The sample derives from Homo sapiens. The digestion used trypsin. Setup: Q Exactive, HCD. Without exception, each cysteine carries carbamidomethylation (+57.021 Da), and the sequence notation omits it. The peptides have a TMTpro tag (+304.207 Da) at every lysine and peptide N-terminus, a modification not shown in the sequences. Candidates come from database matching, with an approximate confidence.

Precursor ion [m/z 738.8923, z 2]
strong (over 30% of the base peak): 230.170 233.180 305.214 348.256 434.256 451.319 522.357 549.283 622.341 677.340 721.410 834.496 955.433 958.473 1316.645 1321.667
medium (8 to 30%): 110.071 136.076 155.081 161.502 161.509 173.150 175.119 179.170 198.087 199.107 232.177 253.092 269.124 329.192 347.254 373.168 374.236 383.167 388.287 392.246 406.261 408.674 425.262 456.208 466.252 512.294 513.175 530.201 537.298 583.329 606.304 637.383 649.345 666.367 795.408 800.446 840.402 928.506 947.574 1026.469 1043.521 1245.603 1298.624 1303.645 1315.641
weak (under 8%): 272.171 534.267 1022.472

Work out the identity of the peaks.
136.076  imm. Y
305.214  intact tag
406.261  a1
434.256  b1
451.319  y1
522.357  y2
549.283  b2
606.304  b3
637.383  y3
649.345  a4
677.340  b4
800.446  y4
840.402  b5
928.506  y6
955.433  b6
1026.469  b7

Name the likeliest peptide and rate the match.
EN[Deamidated]GAYDAK, very high

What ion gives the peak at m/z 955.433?
The ion b6 accounts for m/z 955.433: the first 6 residues (ENGAYD), charge 1+.

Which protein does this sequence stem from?
COP9 signalosome complex subunit 3 (COPS3, Q9UNS2), residues 172 to 179.

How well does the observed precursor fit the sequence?
m/z (calc) = 738.8949; error = -3.6 ppm.